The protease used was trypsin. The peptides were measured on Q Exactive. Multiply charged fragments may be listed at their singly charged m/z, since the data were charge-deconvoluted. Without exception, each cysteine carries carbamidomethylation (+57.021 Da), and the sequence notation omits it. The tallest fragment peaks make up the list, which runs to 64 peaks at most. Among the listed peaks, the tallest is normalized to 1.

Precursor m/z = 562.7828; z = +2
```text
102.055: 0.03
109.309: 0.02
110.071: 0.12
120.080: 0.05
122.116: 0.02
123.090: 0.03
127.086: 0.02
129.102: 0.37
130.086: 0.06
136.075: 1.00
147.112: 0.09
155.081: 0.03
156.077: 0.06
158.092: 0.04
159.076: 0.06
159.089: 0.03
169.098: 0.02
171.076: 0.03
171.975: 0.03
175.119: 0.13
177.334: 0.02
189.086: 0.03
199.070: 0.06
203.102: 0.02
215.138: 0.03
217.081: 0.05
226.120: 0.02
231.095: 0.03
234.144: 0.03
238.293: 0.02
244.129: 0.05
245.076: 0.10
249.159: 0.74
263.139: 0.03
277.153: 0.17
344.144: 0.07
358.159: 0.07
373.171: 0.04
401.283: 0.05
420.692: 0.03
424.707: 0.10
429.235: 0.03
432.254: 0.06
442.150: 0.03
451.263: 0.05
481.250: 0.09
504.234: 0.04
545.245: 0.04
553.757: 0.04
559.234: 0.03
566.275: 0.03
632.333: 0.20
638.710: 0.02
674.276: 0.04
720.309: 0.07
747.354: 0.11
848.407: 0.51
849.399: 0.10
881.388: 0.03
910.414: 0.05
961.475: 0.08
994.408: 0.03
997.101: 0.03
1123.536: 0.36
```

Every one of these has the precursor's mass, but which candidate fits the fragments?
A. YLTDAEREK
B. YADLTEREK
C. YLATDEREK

The answer is YLTDAEREK, option A. The number of matched b and y ions is 9 for A, 4 for B and 7 for C.

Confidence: almost certain, 99%
Matched peaks:
  136.08 Imm-Y
  249.16 a2
  848.41 y7
  129.10 y1-H2O
  632.33 y5
  277.15 b2
  747.35 y6
  849.40 b7
  424.71 y7 2+
  481.25 y8 2+
  147.11 y1
  432.25 y3
  130.09 y1-NH3
  199.07 TD-H2O internal
  217.08 TD internal
  102.06 Imm-E
  189.09 TD-CO internal
  215.14 LT internal